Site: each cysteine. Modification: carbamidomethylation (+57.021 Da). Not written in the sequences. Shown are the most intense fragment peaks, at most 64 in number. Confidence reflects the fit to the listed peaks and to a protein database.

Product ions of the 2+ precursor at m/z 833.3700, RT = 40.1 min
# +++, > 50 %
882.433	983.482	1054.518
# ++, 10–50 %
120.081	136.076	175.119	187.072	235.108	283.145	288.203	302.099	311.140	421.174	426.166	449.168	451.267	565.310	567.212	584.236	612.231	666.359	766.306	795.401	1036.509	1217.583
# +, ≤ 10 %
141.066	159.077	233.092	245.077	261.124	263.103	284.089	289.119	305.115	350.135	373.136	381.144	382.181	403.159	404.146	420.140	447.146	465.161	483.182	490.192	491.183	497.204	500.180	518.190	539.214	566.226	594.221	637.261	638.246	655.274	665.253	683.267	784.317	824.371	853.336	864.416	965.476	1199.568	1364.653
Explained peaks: y1 (175.119); y2 (288.203); y3 (451.267); y4 (565.310); y5 (666.359); y6 (795.401); y7 (882.433); y8 (983.482); y9 (1054.518); y10 (1217.583); y11 (1364.653); b2 (187.072); b3 (302.099); b4 (449.168); b5 (612.231); b6 (683.267); b7 (784.317); y7-H2O (864.416); y8-H2O (965.476); y9-H2O (1036.509); y10-H2O (1199.568); b3-H2O (284.089); b5-H2O (594.221); b6-H2O (665.253); b7-H2O (766.306); b8-H2O (853.336); a2 (159.077); a4 (421.174); a5 (584.236); a6 (655.274); prec-H2O++ (824.371); int. YA (235.108); int. ED (245.077); int. DF (263.103); int. FY-CO (283.145); int. FY (311.140); int. DFY (426.166); int. DFYA (497.204); imm. F (120.081); imm. Y (136.076)
Best hit: GEDFYATSETNYIR
Chance of being right: 90%
Mods: none
Chemical formula: C73H104N18O27
Mass error: -3.8 ppm
Matched intensity: 86%
Protein's organism: Homo sapiens

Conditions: Biological source: Homo sapiens. The data were collected using HCD fragmentation.